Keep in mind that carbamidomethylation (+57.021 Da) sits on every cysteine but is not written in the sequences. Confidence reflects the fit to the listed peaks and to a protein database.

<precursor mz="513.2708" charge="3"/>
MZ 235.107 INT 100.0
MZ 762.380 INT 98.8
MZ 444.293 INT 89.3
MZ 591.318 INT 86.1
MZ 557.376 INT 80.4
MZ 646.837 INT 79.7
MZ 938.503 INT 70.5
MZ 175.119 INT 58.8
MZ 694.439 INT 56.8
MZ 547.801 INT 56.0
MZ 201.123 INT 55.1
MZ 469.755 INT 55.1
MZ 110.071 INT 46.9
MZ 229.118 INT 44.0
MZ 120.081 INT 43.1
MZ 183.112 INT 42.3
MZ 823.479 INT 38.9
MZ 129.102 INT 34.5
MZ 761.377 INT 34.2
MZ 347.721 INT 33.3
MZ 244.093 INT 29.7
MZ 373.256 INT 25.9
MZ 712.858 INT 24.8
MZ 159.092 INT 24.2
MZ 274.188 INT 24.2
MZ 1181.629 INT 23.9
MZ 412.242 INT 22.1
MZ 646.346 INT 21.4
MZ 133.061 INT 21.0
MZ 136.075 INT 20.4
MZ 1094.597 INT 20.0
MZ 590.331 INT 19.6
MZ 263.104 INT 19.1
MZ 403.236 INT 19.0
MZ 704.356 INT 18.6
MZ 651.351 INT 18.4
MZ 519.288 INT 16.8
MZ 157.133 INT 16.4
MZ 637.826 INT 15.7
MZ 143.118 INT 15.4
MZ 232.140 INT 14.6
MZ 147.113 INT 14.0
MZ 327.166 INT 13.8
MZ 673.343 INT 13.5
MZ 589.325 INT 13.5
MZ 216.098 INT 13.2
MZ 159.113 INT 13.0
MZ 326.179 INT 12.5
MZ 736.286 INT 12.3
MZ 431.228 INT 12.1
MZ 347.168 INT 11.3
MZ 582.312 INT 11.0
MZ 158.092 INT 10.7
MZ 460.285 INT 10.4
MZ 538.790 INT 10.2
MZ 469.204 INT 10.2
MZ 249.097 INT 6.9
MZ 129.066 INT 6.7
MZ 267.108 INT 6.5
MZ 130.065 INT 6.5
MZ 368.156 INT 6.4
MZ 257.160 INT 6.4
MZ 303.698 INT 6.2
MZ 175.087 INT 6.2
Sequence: LDQSGVDEHLAVVR (confident)
Modifications: none; Mass error: +0.6 ppm; Explained intensity: 62%; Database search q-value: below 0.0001; Source protein: Putative aminodehydroquinate synthase (rifG, G0FS62); Position in protein: 262-275; Organism: Amycolatopsis mediterranei; Precursor neutral mass: 1536.791 Da
Fragment annotation: imm H 110.071; y1-NH3 158.092; y1 175.119; a2 201.123; int QS 216.098; b2 229.118; int DQ 244.093; int EH-H2O 249.097; y2-NH3 257.160; int EH 267.108; y2 274.188; y6++ 347.721; y3 373.256; y7-H2O++ 403.236; y7++ 412.242; y4 444.293; y8++ 469.755; y9++ 519.288; y10-H2O++ 538.790; y10++ 547.801; y5 557.376; y11-H2O++ 582.312; y11++ 591.318; y12-H2O++ 646.346; y12-NH3++ 646.837; b13-H2O++ 673.343; y6 694.439; y13++ 712.858; y7 823.479; y8 938.503; y10 1094.597; y11 1181.629

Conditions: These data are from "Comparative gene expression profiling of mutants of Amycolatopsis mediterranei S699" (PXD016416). Biological source: Amycolatopsis mediterranei S699. The peptides come from proteins digested with trypsin. Acquisition was done on Q Exactive.